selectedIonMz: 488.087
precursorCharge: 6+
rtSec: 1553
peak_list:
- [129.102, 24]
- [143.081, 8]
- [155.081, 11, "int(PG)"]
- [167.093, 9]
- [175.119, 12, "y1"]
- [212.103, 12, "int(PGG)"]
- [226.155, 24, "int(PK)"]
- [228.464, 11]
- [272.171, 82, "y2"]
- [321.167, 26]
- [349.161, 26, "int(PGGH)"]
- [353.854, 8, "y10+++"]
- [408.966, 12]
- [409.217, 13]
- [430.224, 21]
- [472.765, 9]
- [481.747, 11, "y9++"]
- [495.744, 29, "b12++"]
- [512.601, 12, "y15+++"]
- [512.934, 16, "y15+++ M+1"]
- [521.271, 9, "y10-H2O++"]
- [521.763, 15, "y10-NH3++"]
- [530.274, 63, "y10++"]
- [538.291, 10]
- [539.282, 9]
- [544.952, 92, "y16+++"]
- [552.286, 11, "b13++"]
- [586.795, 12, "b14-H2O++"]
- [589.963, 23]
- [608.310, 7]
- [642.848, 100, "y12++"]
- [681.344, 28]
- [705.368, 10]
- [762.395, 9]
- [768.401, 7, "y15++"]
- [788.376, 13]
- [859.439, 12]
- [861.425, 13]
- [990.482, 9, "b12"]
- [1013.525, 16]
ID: MPGGPKPGGGPGLSTPGGHPKPPHRGGGEPR [90%]
Modified residues: none; Backbone bonds with an ion: 9 of 30; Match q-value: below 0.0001; Protein match: Splicing factor, proline- and glutamine-rich (SFPQ, P23246); Residues the ladder does not order: M1-G12, S14-T15, G17-H19, P20-K21, P23-E29

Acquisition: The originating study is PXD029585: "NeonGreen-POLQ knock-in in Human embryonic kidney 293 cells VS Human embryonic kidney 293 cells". The sample material stems from Homo sapiens. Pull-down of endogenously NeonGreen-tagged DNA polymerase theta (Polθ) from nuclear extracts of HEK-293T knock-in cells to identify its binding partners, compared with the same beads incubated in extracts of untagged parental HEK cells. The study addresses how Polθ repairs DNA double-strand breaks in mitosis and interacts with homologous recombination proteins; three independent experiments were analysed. The sample: strain: HEK-293T; material: nuclear extract; extract: mNeonGreen-Trap immunoprecipitation. Proteolytic enzyme: trypsin. Run on Orbitrap Exploris 480, fragmented with HCD.